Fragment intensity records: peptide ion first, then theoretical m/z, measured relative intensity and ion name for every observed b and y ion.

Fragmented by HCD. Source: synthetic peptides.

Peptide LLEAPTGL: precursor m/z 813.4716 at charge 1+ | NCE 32
189.123 20 y2
227.175 210 b2
290.171 110 y3
356.218 180 b3
387.224 999 y4
427.255 60 b4
458.261 190 y5
524.308 10 b5
625.356 10 b6
682.377 20 b7

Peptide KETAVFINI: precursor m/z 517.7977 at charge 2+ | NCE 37
132.102 430 y1
246.145 579 y2
258.145 290 b2
359.193 100 b3
430.230 220 b4
529.298 839 b5
676.366 999 b6
789.451 150 b7
903.493 50 b8

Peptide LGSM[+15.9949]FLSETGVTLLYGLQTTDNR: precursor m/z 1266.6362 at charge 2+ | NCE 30
175.119 160 y1
289.162 559 y2
404.189 40 y3
405.180 60 b4
505.237 220 y4
552.249 260 b5
606.284 260 y5
665.333 240 b6
734.343 440 y6
847.427 100 y7
904.448 999 y8
1067.512 859 y9
1138.545 100 b11
1180.596 519 y10
1181.583 539 y21^2
1239.593 80 b12
1293.680 300 y11
1394.727 539 y12
1550.817 200 y14

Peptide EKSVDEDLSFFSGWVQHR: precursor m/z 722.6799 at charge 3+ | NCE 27
175.119 80 y1
258.145 30 b2
270.156 20 y4^2
312.178 100 y2
363.196 20 y5^2
391.706 100 y6^2
435.222 180 y7^2
440.236 190 y3
508.757 140 y8^2
539.305 190 y4
559.272 30 b5
582.291 90 y9^2
625.807 80 y10^2
682.349 140 y11^2
725.384 100 y5
739.862 80 y12^2
782.406 290 y6
803.342 60 b7
804.384 170 y13^2
861.897 390 y14^2
869.438 470 y7
911.431 210 y15^2
954.947 999 y16^2
1003.458 70 b9
1016.506 270 y8
1150.526 90 b10
1163.574 70 y9
1250.607 100 y10
1297.595 20 b11

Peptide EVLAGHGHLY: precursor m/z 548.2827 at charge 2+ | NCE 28
182.081 460 y1
229.118 839 b2
295.165 290 y2
313.656 40 y5^2
342.167 110 y6^2
342.202 230 b3
377.685 280 y7^2
401.204 240 b8^2
413.239 60 b4
432.224 180 y3
434.227 949 y8^2
457.746 360 b9^2
483.761 210 y9^2
489.246 250 y4
607.320 50 b6
626.305 250 y5
664.341 30 b7
683.326 769 y6
754.363 999 y7
801.400 380 b8
867.447 939 y8
914.484 120 b9
966.516 50 y9

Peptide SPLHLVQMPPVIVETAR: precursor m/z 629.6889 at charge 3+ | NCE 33
175.119 60 y1
185.092 20 b2
246.156 20 y2
298.176 20 b3
324.197 20 b6^2
344.703 30 y6^2
347.204 80 y3
388.227 90 b7^2
435.235 70 b4
442.764 180 y8^2
453.747 60 b8^2
476.246 170 y4
491.290 999 y9^2
502.273 110 b9^2
548.319 130 b5
550.800 30 b10^2
575.315 320 y5
647.388 170 b6
688.399 450 y6
775.446 330 b7
787.467 150 y7
884.520 639 y8
906.487 370 b8
981.573 270 y9
1112.613 20 y10
1199.661 20 b11